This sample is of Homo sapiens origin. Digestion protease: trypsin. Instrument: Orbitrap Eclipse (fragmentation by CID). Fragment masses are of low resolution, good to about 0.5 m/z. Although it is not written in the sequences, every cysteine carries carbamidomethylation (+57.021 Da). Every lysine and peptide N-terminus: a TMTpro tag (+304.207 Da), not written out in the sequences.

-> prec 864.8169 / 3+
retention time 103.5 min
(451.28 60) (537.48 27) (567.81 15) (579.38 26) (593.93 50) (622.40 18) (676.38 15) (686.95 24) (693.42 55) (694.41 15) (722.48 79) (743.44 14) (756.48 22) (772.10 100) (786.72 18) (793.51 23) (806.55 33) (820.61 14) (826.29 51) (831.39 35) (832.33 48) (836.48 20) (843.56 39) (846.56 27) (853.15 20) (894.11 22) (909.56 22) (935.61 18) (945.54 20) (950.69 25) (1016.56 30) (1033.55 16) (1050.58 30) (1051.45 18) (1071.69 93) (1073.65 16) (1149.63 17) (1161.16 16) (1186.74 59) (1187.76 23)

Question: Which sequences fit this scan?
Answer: AILDEVAGLGEAVDELNQK
Match confidence: near certain

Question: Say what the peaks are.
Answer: 451.28 y1, 537.48 b8^2, 579.38 y2, 593.93 b9^2, 622.40 b10^2, 676.38 y3-NH3, 686.95 b11^2, 693.42 y3, 694.41 y3 M+1, 722.48 b12^2, 772.10 b13^2, 806.55 y4, 820.61 b14-H2O^2, 846.56 b5, 894.11 b15^2, 935.61 y5, 945.54 b6, 950.69 b16^2, 1016.56 b7, 1033.55 y6-NH3, 1050.58 y6, 1051.45 y6 M+1, 1071.69 b18^2, 1073.65 b8, 1149.63 y7, 1186.74 b9, 1187.76 b9 M+1

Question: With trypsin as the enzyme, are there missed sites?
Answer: No, none.